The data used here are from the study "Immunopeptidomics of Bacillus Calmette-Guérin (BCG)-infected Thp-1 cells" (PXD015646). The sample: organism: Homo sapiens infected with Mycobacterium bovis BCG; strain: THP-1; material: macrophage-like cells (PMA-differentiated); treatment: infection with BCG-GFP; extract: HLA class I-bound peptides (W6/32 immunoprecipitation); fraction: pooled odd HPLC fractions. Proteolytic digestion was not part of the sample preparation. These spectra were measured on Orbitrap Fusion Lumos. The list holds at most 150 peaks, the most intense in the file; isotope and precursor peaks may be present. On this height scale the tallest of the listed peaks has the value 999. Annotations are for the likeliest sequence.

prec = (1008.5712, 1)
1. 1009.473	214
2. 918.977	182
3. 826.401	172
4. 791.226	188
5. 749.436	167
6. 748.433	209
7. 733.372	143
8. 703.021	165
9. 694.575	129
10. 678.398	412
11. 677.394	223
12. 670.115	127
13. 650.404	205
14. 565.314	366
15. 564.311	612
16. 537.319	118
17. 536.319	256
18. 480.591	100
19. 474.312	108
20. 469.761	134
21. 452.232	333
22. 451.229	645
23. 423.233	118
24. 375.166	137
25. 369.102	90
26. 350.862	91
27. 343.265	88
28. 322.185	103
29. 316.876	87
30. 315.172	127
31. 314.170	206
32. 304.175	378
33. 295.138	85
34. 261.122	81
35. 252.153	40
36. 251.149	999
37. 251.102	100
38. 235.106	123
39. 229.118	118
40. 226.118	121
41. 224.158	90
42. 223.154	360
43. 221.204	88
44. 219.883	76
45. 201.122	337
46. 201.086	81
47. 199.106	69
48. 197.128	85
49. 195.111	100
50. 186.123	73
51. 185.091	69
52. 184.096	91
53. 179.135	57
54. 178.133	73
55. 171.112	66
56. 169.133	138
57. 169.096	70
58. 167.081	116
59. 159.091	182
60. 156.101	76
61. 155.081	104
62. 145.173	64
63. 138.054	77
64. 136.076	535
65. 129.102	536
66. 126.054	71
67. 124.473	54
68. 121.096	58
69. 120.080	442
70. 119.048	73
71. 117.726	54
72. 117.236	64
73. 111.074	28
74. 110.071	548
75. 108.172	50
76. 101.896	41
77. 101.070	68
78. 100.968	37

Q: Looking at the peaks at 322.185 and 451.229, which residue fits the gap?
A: The observed gap, 129.044, agrees with the residue mass of glutamate (E), 129.043.

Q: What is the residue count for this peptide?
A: 9 residues.

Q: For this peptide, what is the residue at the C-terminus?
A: Leucine or isoleucine (L/I).

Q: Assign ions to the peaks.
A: {"251.149": "b2", "322.185": "b3", "451.229": "b4", "564.311": "b5", "677.394": "b6", "748.433": "b7", "314.170": "y3-H2O", "223.154": "a2", "423.233": "a4", "536.319": "a5", "110.071": "imm(H)", "111.074": "imm(H) iso1", "224.158": "a2 iso1", "252.153": "b2 iso1", "452.232": "b4 iso1", "537.319": "a5 iso1", "565.314": "b5 iso1", "749.436": "b7 iso1"}

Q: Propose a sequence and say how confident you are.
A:
- HLAELIAEL: firm

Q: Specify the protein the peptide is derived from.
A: E3 ubiquitin-protein ligase TRIM11 (TRIM11, Q96F44, Homo sapiens), residues 224 to 232.

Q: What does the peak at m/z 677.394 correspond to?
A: You are looking at b6 at m/z 677.394, which corresponds to the first 6 residues (HLAELI), charge 1+.